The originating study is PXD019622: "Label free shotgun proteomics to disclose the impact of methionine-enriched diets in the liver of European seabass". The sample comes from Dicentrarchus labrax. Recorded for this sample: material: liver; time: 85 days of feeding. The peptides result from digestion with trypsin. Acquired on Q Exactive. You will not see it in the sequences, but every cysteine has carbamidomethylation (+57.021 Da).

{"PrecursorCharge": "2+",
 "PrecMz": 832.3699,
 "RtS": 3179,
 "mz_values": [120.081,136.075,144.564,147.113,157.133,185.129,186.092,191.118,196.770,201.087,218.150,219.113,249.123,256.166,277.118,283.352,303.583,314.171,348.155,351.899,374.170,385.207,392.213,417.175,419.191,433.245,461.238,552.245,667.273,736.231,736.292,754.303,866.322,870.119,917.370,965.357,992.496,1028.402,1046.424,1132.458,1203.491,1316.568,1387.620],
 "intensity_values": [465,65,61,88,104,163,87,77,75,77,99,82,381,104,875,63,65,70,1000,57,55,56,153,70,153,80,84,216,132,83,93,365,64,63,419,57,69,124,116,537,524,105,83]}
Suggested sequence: FEALASQYSDCSSAK [firm]
Modified residues: only the fixed ones
Elemental formula: C70H106N18O27S
Theoretical neutral mass: 1662.7196 Da
Precursor error: +3.4 ppm
Cleavages seen: 11 of 14
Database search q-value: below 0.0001
Species: Dicentrarchus labrax
Observed mass: 1662.725 Da
Order taken from the database: F1-E2, S6-Q7
Annotated peaks: immonium F at 120.08; immonium Y at 136.08; y1 at 147.11; internal-AL-CO at 157.13; internal-AL at 185.13; internal-EA at 201.09; y2 at 218.15; a2 at 249.12; internal-ALA at 256.17; b2 at 277.12; internal-EAL at 314.17; b3 at 348.16; internal-EALA at 385.21; y4 at 392.21; a4 at 433.25; b4 at 461.24; y5 at 552.25; y6 at 667.27; y7-H2O at 736.29; y7 at 754.30; y8 at 917.37; y9-NH3 at 1028.40; y10 at 1132.46; y11 at 1203.49; y12 at 1316.57; y13 at 1387.62